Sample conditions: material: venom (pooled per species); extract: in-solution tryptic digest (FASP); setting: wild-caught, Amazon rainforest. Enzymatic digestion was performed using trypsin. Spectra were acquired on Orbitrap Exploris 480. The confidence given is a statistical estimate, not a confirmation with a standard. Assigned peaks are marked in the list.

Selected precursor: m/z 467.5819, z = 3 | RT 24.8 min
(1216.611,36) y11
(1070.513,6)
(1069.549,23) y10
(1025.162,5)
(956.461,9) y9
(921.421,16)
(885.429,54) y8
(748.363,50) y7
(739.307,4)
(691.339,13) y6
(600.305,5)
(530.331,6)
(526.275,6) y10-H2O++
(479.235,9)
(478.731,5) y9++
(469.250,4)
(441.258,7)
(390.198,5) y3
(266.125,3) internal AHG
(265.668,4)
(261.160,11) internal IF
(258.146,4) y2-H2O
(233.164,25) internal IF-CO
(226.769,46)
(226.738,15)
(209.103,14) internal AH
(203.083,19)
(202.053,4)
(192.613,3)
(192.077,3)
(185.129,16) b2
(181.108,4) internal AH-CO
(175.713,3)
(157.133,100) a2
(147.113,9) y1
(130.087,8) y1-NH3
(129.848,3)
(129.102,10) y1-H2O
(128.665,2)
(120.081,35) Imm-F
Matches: {"AIFLAHGPGFNEK": 0.99}
Molecular formula: C66H97N17O17 | Precursor error: -0.7 ppm | Intensity explained: 73% | Bond coverage: 8 of 12 | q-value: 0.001 | Peptide ends: one end was not made by the enzyme